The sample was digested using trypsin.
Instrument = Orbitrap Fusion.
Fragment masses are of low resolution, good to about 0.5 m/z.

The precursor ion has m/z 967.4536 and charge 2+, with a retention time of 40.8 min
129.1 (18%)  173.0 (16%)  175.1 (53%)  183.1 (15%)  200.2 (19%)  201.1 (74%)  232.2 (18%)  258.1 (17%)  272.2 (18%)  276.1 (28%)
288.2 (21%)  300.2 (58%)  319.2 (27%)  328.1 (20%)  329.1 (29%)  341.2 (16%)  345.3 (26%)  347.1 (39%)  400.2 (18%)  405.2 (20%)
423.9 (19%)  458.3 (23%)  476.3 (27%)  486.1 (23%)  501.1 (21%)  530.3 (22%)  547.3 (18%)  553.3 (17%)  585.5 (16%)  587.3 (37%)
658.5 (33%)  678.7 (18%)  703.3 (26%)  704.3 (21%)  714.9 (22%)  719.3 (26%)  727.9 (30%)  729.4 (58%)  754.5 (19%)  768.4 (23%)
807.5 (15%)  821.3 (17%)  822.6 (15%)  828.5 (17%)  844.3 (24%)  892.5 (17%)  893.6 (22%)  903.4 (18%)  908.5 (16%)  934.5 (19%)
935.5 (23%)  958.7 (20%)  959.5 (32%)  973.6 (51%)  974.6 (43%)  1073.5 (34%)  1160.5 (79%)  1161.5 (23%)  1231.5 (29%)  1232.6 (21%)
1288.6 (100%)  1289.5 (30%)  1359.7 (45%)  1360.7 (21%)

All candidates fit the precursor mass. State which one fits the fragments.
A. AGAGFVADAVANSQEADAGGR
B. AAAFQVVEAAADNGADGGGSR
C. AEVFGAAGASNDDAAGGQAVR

C = AEVFGAAGASNDDAAGGQAVR. Per candidate, the matched b and y ions number 7 for A, 3 for B and 16 for C.

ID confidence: almost certain
Ion assignments: 175.1 y(1), 345.3 y(3), 530.3 y(5), 587.3 y(6), 658.5 y(7), 729.4 y(8), 844.3 y(9), 959.5 y(10), 1073.5 y(11), 1160.5 y(12), 1231.5 y(13), 1288.6 y(14), 1359.7 y(15), 201.1 b(2), 300.2 b(3), 703.3 b(8), 328.1 y(3)-NH3, 183.1 b(2)-H2O, 486.1 b(5)-H2O, 173.0 a(2), 272.2 a(3), 476.3 a(5), 547.3 a(6), 958.7 prec-H2O^2, 1161.5 y(12)+i, 1232.6 y(13)+i, 1289.5 y(14)+i, 1360.7 y(15)+i